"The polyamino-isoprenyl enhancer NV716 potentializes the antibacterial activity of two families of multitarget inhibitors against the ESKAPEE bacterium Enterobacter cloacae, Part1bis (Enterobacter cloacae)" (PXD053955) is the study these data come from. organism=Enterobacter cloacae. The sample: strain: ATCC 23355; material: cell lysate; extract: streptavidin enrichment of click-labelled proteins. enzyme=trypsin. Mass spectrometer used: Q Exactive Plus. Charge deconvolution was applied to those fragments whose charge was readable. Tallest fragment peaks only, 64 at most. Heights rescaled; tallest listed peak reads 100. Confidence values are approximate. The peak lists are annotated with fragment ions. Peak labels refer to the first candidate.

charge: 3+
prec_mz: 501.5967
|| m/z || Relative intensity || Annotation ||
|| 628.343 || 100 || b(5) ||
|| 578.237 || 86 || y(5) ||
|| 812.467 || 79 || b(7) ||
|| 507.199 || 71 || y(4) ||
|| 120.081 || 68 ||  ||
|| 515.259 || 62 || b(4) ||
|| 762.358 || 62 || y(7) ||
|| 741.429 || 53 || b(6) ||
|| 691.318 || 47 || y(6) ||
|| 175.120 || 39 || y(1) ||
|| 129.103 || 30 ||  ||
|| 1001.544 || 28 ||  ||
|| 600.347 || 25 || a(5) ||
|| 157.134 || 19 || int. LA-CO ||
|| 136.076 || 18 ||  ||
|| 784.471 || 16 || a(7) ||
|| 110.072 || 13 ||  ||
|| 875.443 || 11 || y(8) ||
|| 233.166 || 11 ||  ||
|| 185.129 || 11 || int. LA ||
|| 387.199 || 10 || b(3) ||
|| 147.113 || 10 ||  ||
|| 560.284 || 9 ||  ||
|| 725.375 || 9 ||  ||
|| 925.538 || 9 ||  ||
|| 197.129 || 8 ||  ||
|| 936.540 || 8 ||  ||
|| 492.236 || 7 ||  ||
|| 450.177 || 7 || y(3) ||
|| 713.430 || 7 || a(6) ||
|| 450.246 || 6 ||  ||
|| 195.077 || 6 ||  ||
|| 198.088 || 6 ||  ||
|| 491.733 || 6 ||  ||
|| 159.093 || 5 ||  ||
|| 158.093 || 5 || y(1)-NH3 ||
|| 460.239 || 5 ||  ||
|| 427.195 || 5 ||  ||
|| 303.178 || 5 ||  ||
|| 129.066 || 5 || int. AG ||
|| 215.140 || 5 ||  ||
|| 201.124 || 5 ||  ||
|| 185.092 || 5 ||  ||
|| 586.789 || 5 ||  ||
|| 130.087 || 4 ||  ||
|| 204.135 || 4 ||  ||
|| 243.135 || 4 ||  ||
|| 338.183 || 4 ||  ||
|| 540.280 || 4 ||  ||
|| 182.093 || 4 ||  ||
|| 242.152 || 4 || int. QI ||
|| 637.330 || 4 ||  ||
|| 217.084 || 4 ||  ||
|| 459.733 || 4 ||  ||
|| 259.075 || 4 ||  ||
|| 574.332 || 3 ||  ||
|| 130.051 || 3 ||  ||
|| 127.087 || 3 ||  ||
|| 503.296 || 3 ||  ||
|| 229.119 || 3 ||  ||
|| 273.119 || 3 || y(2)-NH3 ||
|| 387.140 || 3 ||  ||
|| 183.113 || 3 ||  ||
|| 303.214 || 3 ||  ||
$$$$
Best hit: RTEQILALAGC(+57.02)DR (0.99)
PTMs: carbamidomethylation on C11; Explained intensity: 67%; Bonds covered: 9 of 12; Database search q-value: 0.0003; Measured neutral mass: 1501.768 Da